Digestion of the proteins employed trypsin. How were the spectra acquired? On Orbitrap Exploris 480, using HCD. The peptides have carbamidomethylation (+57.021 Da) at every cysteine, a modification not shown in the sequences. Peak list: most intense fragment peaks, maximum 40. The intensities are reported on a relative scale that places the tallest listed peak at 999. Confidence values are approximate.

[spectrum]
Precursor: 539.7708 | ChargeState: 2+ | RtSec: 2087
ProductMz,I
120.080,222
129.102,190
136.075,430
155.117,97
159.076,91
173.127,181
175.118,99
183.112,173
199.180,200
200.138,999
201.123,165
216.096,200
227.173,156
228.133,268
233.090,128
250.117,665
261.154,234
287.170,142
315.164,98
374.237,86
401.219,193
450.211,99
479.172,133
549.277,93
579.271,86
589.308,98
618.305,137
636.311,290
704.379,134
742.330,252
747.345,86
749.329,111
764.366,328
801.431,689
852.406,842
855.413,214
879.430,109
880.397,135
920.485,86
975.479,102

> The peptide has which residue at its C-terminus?
Arginine, written R.

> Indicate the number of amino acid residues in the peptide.
It has 11 residues.

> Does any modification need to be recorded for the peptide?
Modifications to report: none.

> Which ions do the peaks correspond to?
y(1) 175.12, y(4) 450.21, y(5) 549.28, y(6) 636.31, y(7) 764.37, b(2) 159.08, b(3) 216.10, b(4) 315.16, y(7)-NH3 747.35, a(4) 287.17

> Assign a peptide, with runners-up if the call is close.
{"TGGVQSVMGSR": "90%"}

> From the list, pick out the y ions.
y1, y4, y5, y6 and y7.